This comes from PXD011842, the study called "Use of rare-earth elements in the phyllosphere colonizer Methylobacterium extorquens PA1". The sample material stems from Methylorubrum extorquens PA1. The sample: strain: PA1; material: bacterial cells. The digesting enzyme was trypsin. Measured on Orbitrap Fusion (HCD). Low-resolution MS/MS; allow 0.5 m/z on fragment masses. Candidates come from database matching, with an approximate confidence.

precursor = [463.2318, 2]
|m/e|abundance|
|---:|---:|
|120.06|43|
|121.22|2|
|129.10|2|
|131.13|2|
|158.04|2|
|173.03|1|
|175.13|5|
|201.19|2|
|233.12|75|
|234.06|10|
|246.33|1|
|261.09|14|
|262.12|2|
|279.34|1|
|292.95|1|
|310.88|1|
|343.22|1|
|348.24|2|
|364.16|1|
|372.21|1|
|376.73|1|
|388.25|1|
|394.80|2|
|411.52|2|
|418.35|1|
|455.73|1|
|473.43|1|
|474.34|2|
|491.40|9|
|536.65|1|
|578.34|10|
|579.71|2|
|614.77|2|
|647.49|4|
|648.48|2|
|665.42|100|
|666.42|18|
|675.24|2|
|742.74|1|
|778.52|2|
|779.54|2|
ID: FISSGC[Carbamidomethyl]VR
Confidence in the match: 99%
Mods: carbamidomethylation on C6
Molecular formula: C39H64N12O12S
Calculated mass: 924.4487 Da
Error: +0.3 ppm
Explained intensity: 71%
Backbone bonds with an ion: 4 of 7
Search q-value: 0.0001
Taxon: Methylorubrum extorquens
Order not shown by the fragments: F1-I2, G5-V7
Fragment matches:
- y1, 175.13
- y4, 491.40
- y5, 578.34
- y6, 665.42
- b2, 261.09
- y6-H2O, 647.49
- a2, 233.12
- y6-H2O M+1, 648.48
- y6 M+1, 666.42